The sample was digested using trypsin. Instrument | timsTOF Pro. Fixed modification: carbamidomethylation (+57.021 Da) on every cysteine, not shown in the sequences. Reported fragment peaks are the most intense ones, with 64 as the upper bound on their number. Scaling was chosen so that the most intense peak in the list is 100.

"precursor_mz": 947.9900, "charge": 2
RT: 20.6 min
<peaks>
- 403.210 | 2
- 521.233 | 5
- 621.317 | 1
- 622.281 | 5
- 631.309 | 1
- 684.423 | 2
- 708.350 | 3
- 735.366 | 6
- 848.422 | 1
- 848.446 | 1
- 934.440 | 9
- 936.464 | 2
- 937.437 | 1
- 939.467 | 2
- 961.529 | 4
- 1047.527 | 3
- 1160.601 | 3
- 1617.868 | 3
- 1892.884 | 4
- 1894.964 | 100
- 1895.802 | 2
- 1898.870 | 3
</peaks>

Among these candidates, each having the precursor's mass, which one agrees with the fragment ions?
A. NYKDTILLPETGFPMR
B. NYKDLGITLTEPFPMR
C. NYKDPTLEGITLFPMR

Option: A; peptide: NYKDTILLPETGFPMR. Matched b and y fragment ions: 11 for A, 3 for B and 3 for C.

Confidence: near certain, 99%
Ions assigned:
403.210 → y(3)
521.233 → b(4)
622.281 → b(5)
708.350 → y(6)
735.366 → b(6)
848.446 → b(7)
934.440 → y(8)
939.467 → prec-NH3^2
961.529 → b(8)
1047.527 → y(9)
1160.601 → y(10)
1617.868 → y(14)
1894.964 → prec